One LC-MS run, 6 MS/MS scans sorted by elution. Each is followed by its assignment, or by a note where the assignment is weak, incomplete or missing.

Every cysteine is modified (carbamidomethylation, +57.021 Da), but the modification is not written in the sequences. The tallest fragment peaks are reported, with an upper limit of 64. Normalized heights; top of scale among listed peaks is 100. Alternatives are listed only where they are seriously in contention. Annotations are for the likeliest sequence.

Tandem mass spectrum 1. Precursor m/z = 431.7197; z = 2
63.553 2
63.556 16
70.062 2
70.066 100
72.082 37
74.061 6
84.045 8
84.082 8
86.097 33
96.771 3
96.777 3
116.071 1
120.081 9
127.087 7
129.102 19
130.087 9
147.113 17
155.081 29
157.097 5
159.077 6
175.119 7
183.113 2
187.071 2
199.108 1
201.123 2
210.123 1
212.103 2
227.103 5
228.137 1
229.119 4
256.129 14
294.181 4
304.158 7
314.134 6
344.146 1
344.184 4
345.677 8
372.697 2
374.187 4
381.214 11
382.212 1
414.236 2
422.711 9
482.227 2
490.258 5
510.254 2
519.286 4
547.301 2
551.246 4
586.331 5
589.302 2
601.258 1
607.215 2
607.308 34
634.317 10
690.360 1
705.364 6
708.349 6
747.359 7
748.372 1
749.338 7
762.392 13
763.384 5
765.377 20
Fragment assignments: y1 = 147.11, y2 = 294.18, y3 = 381.21, y4 = 510.25, y5 = 607.31, y5^2 = 304.16, y6 = 708.35, y7 = 765.38, b2 = 155.08, b3 = 256.13, b5 = 482.23, y1-H2O = 129.10, y1-NH3 = 130.09, y5-H2O = 589.30, y6-H2O^2 = 345.68, y7-H2O^2 = 374.19, b6-H2O = 551.25, a2 = 127.09, a3 = 228.14, p-H2O^2 = 422.71, internal GT = 159.08, internal TP = 199.11, internal PE = 227.10, internal PES = 314.13, immonium P = 70.07, immonium T = 74.06, immonium E-H2O = 84.05, immonium K-NH3 = 84.08, immonium F = 120.08
Best candidate: PGTPESFK
Confidence: confident
Lower-ranked matches: none close

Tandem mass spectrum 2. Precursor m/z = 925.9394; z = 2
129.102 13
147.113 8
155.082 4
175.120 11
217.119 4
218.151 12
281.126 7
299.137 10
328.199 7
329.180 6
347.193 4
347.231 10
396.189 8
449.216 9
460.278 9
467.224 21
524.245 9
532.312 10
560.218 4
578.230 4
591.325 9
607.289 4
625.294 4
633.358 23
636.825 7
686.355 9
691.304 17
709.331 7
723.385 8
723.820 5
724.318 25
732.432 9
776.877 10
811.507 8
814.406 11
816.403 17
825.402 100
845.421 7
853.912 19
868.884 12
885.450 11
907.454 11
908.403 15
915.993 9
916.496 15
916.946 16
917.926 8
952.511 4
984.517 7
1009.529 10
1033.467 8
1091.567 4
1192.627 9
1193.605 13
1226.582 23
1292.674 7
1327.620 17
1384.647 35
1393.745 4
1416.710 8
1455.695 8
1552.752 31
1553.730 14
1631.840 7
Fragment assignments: y1 = 147.11, y3 = 347.23, y5 = 532.31, y6 = 633.36, y7 = 732.43, y9 = 952.51, y10 = 1009.53, y12 = 1226.58, y13 = 1327.62, y14 = 1384.65, y15 = 1455.70, y16 = 1552.75, y16^2 = 776.88, y17^2 = 825.40, y18^2 = 853.91, b4 = 299.14, b5 = 396.19, b6 = 467.22, b7 = 524.25, b8 = 625.29, y1-H2O = 129.10, y17-H2O^2 = 816.40, b4-H2O = 281.13, b6-H2O = 449.22, b8-H2O = 607.29, p-H2O^2 = 916.95, internal GP = 155.08, internal QTV = 329.18
Best candidate: SGGPPAGTGCGGYVTGQTVK
Confidence: confident
Lower-ranked matches: none close

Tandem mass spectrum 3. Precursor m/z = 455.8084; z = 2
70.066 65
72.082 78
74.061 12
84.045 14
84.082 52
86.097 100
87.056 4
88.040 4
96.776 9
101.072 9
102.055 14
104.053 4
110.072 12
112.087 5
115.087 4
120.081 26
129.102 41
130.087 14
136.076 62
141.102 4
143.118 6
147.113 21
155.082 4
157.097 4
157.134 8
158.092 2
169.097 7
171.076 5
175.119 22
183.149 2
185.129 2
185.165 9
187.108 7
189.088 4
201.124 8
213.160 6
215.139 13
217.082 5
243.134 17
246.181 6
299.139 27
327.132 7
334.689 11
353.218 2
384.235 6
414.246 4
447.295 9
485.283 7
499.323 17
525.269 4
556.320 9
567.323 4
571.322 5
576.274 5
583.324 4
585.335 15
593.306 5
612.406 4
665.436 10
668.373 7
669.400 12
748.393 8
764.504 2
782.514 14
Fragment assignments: y1 = 147.11, y2 = 246.18, y5 = 499.32, y6 = 612.41, y8 = 782.51, b7 = 665.44, b8 = 764.50, y1-H2O = 129.10, y1-NH3 = 130.09, b2-NH3 = 169.10, p-NH3^2 = 447.30, internal PGVV = 353.22, immonium P = 70.07, immonium V = 72.08, immonium K-NH3 = 84.08, immonium L/I = 86.10
Best candidate: KGLLPGVVK
Confidence: leaning
Lower-ranked matches: none close

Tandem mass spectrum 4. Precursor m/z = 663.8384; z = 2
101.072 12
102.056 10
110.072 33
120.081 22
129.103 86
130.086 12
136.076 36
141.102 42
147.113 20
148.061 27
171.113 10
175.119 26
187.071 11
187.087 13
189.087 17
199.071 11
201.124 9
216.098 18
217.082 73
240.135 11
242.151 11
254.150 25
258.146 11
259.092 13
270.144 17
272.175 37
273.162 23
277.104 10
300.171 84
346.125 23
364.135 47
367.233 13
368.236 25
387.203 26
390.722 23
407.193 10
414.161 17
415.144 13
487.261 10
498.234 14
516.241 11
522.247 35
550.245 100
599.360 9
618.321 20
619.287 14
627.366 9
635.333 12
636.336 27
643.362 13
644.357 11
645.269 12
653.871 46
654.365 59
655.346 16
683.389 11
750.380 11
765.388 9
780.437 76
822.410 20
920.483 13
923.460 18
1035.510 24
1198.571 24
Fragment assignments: y1 = 147.11, y6 = 636.34, y7 = 750.38, y9 = 920.48, y10 = 1035.51, y11 = 1198.57, b3 = 407.19, y1-H2O = 129.10, y1-NH3 = 130.09, y6-H2O = 618.32, immonium F = 120.08, immonium Y = 136.08
Best candidate: KYDGLNPTGSFK
Confidence: fairly confident
Lower-ranked matches: none close

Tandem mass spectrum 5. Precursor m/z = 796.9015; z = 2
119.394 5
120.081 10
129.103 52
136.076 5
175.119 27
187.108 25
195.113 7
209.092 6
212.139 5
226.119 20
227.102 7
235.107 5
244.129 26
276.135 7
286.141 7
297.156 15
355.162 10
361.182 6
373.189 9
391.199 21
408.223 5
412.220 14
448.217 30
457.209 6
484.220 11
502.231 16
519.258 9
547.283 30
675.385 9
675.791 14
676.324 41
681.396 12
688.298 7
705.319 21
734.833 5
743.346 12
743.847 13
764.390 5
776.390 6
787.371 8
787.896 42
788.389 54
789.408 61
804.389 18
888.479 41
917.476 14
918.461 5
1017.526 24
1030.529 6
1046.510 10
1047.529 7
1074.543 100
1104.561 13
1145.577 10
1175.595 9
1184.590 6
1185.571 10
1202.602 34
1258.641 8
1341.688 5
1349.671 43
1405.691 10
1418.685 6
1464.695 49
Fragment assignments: y1 = 175.12, y3 = 361.18, y4 = 448.22, y5 = 547.28, y6 = 676.32, y7 = 789.41, y8 = 888.48, y9 = 1017.53, y10 = 1074.54, y11 = 1202.60, y12 = 1349.67, y13 = 1464.70, b2 = 244.13, b3 = 391.20, b4 = 519.26, b6 = 705.32, b7 = 804.39, b8 = 917.48, b9 = 1046.51, b10 = 1145.58, b13 = 1418.69, y11-H2O = 1184.59, y11-NH3 = 1185.57, b2-H2O = 226.12, b2-NH3 = 227.10, b3-H2O = 373.19, b4-NH3 = 502.23, b6-NH3 = 688.30, b7-NH3 = 787.37, a7 = 776.39, p-H2O^2 = 787.90, p-NH3^2 = 788.39, internal VS = 187.11, internal FQ = 276.14, internal GEV = 286.14, immonium F = 120.08
Best candidate: KDFQGEVIEVSGER
Confidence: confident
Lower-ranked matches: none close

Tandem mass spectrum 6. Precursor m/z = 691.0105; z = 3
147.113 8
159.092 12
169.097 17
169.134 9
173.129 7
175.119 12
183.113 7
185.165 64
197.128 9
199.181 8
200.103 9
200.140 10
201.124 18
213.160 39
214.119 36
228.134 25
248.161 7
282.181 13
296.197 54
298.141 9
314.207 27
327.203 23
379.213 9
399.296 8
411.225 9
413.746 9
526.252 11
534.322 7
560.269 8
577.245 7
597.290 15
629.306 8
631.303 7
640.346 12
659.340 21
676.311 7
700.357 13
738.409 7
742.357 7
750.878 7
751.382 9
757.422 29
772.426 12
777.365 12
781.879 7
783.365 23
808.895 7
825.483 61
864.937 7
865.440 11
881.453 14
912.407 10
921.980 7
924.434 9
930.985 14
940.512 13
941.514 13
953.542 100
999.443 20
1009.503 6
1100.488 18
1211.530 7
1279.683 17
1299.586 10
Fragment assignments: y1 = 147.11, y2 = 248.16, y3 = 411.23, y4 = 526.25, y5 = 597.29, y6 = 783.37, y7 = 912.41, y8 = 999.44, y9 = 1100.49, y11 = 1299.59, y13^2 = 742.36, b2 = 213.16, b6 = 659.34, b7 = 772.43, y10-NH3 = 1211.53, y14-H2O^2 = 781.88, a2 = 185.17, internal PAI = 282.18, immonium W = 159.09
Best candidate: LVYDPAIAQTSEWADYTK
Confidence: confident
Lower-ranked matches: none close

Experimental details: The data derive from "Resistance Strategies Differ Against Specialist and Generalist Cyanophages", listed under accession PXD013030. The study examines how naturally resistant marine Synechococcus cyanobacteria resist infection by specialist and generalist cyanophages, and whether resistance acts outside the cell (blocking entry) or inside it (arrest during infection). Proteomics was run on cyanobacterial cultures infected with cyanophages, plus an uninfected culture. Experimental condition: organism: Synechococcus; treatment: cyanophage infection. The digestion used trypsin. Fragmentation: HCD; instrument: Q Exactive.